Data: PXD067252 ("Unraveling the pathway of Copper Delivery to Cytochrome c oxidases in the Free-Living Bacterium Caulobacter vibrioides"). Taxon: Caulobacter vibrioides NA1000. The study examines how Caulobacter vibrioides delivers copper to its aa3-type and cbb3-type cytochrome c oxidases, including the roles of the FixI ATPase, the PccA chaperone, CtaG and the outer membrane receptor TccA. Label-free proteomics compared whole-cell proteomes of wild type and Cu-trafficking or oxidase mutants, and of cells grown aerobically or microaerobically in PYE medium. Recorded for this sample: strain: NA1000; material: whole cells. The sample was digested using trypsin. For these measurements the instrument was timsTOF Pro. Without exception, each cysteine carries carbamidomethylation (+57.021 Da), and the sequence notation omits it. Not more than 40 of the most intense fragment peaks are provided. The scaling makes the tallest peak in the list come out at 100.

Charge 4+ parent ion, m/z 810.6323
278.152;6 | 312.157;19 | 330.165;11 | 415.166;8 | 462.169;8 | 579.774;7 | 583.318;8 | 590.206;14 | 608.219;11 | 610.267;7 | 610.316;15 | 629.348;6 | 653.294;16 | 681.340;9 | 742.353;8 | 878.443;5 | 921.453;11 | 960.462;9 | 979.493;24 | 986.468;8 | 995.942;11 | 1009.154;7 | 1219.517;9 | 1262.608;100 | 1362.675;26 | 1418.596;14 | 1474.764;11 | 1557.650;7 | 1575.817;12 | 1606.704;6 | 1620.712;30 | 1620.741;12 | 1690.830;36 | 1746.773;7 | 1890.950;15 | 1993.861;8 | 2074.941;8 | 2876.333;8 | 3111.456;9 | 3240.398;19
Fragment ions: 278.152 = y2+, 653.294 = y5+, 979.493 = y8+, 1262.608 = y11+, 681.340 = y12++, 1474.764 = y13+, 1575.817 = y14+, 1690.830 = y15+, 1890.950 = y17+, 2876.333 = y25+, 608.219 = b5+, 2074.941 = b18+, 590.206 = b5-H2O+, 1418.596 = b12-H2O+, 312.157 = internal LDT-H2O, 330.165 = internal LDT, 610.316 = internal PADPTK, 742.353 = internal PLRDEM
Peptide call: ESFDEPLRDEMSLDTLVPADPTKPYDMK
P(correct): 0.90
Other possibilities: none close
Formula: C141H219N33O50S2 | Calculated mass: 3238.5050 Da | Precursor mass error: -1.5 ppm | Intensity explained: 60% | Cleavages seen: 12 of 27 | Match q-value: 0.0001 | Source protein: Propionyl-CoA carboxylase beta chain (CCNA_02054, A0A0H3CB02) | Residues: 257-284 | Species: Caulobacter vibrioides | Observed mass: 3238.500 Da